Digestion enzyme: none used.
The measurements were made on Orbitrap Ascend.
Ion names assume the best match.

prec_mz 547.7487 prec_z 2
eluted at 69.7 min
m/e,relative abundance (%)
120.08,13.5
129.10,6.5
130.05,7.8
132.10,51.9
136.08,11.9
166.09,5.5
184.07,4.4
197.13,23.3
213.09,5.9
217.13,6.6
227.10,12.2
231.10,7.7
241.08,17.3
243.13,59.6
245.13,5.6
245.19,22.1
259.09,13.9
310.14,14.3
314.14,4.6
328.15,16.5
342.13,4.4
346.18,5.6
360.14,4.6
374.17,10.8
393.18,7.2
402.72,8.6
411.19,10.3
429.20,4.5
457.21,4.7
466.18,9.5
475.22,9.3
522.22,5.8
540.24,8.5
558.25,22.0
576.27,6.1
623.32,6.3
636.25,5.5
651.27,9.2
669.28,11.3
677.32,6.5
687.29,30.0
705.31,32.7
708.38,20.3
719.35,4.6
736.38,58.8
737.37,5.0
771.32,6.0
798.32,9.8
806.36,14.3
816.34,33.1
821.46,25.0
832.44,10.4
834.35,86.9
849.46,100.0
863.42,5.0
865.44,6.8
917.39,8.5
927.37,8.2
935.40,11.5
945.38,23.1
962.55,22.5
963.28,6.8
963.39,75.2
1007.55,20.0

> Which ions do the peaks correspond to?
132.10 is y_1 +L, 245.13 is b_2 +FP, 374.17 is b_3 +E, 475.22 is b_4 +T, 576.27 is b_5 +T, 705.31 is b_6 +E, 834.35 is b_7 +E, 963.39 is b_8 +E, 243.13 is y_2-H2O, 457.21 is b_4-H2O, 816.34 is b_7-H2O, 945.38 is b_8-H2O, 217.13 is a_2, 346.18 is a_3, 677.32 is a_6, 806.36 is a_7, 935.40 is a_8, 213.09 is internal ET-H2O, 227.10 is internal PE, 231.10 is internal ET, 241.08 is internal EE-H2O, 259.09 is internal EE, 310.14 is internal PET-H2O, 328.15 is internal PET, 342.13 is internal TEE-H2O, 360.14 is internal TEE, 429.20 is internal PETT, 687.29 is internal PETTEE, 120.08 is immonium F

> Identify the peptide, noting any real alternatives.
FPETTEEEL
Estimated confidence: 0.90
Runners-up: PFETTEEEL, 0.05
The order of two neighbouring residues is in doubt.

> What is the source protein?
Serine-threonine kinase receptor-associated protein (STRAP, Q9Y3F4), residues 322 to 330.

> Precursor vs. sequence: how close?
A theoretical m/z of 547.7480 puts the error at +1.2 ppm.

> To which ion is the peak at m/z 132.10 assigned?
The annotation at m/z 132.10 is y_1, which stands for the last residue (L), charge 1+.

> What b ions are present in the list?
b2, b3, b4, b5, b6, b7 and b8.